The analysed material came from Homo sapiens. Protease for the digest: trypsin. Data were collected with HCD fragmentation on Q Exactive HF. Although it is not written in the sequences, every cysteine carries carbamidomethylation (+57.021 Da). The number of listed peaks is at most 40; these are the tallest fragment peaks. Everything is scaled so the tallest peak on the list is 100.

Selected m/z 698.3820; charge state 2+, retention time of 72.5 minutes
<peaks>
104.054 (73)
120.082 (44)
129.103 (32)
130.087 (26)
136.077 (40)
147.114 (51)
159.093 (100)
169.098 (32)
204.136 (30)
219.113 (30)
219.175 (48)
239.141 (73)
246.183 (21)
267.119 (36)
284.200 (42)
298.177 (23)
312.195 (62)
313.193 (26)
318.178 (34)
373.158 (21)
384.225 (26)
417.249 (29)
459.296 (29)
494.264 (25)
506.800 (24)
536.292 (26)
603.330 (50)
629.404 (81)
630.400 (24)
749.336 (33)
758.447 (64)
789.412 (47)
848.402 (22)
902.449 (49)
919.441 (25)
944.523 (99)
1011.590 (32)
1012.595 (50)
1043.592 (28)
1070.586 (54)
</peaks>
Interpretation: (+27.99)-LPSPALWWVNGK [probable]
Modified residues: formylation on the N-terminus; Theoretical neutral mass: 1394.7347 Da; Precursor mass error: +10.6 ppm; Matched intensity: 35%; Bonds covered: 9 of 11; Observed mass: 1394.749 Da; Order not fixed by the main ion series: L1-P2, P4-A5
Explained peaks: {"y1": 147.114, "y2": 204.136, "y3": 318.178, "y4": 417.249, "y5": 603.330, "y6": 789.412, "y9": 1070.586, "b2": 239.141, "b5": 494.264, "y1-H2O": 129.103, "y1-NH3": 130.087, "a3": 298.177, "imm W": 159.093}